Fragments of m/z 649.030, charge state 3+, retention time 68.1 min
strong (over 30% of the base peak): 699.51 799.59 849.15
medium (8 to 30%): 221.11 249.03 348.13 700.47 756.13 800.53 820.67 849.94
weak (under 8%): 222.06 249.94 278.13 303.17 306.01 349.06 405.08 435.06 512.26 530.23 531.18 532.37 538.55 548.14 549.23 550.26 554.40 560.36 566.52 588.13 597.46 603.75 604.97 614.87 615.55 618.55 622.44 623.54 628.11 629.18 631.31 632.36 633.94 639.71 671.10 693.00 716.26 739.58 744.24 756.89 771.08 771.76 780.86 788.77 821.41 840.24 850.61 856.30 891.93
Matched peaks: a2 at 221.11 | b2 at 249.03 | b3 at 348.13 | b5-H2O at 530.23 | b5-H2O iso1 at 531.18 | b5 at 548.14 | b5 iso1 at 549.23 | y13²⁺ at 699.51 | y14²⁺ at 756.13 | y15²⁺ at 799.59 | y16²⁺ at 849.15
Putative peptide: TFVSITPAEVGVLVGKD(cam)R (0.20); or TFVSITPAEVGVLVGK(cam)DR (0.15)

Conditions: Protease: trypsin. Precursor fragmentation: CID. Fragment tolerance: 0.5 m/z.